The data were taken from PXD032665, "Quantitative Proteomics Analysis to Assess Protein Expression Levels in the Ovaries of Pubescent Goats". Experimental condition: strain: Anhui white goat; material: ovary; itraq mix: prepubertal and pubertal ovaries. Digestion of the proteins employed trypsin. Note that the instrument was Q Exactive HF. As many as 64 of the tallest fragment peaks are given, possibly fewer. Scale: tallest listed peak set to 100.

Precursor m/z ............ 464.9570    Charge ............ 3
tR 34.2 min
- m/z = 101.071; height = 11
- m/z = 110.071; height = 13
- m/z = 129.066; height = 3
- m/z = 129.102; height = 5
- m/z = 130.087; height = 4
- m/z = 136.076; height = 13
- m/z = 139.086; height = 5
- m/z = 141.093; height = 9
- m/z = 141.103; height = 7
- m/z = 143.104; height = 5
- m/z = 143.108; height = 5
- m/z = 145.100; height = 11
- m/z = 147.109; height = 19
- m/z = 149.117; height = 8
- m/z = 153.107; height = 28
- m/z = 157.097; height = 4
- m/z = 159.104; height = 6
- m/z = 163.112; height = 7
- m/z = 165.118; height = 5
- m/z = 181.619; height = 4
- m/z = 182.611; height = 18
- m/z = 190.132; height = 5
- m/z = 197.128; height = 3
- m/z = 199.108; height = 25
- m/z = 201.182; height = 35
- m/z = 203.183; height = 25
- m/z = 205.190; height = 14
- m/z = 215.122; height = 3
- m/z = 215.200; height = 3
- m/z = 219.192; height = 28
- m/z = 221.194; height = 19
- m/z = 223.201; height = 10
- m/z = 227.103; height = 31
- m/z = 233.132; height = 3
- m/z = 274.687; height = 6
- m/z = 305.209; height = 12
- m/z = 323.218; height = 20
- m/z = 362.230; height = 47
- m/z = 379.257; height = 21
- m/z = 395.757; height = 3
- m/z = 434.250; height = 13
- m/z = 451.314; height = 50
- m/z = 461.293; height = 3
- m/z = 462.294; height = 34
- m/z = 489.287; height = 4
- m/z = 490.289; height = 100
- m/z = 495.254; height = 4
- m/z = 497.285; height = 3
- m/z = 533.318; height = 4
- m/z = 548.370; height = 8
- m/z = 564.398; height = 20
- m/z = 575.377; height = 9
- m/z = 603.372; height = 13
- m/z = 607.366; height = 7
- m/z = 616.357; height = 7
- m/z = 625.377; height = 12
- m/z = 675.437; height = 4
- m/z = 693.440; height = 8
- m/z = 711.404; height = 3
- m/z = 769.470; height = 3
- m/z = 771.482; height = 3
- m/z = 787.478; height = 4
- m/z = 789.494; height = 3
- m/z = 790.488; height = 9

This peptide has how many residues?
It has 7 residues.

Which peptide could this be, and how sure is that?
[iTRAQ8plex]-GQIPEIK[iTRAQ8plex]
Chance of being right: 0.99

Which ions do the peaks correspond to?
- b2, 490.289
- y1, 451.314
- b1, 362.230
- a2, 462.294
- y2, 564.398
- b3, 603.372
- cleaved tag, 305.209
- immonium Q, 101.071
- y4, 790.488
- a3, 575.377
- y3, 693.440